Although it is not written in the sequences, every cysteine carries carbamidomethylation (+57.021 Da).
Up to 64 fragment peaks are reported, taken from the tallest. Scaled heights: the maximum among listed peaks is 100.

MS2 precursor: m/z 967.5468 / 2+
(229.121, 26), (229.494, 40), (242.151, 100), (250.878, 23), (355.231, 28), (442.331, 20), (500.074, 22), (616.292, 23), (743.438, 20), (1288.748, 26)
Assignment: IQIYQSLTMLIQNIQK, fairly high, 90%
Modifications: none | Formula: C87H148N22O25S | Matched intensity: 53% | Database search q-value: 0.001 | Order not fixed by the main ion series: I1-Q2, Y4-Q5, S6-L10, I11-K16
Annotation:
(229.121, 26) [?], (229.494, 40) [?], (242.151, 100) [b2], (250.878, 23) [?], (355.231, 28) [b3], (442.331, 20) [?], (500.074, 22) [?], (616.292, 23) [?], (743.438, 20) [y6], (1288.748, 26) [y11]

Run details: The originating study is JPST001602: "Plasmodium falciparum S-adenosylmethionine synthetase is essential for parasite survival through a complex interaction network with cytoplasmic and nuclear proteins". Experimental condition: organism: Plasmodium falciparum; strain: NF54; extract: streptavidin pull-down of biotinylated proteins; method: nanoLC-MS/MS Orbitrap Exploris 480 DDA positive mode. Digest: trypsin. Fragmentation method: HCD.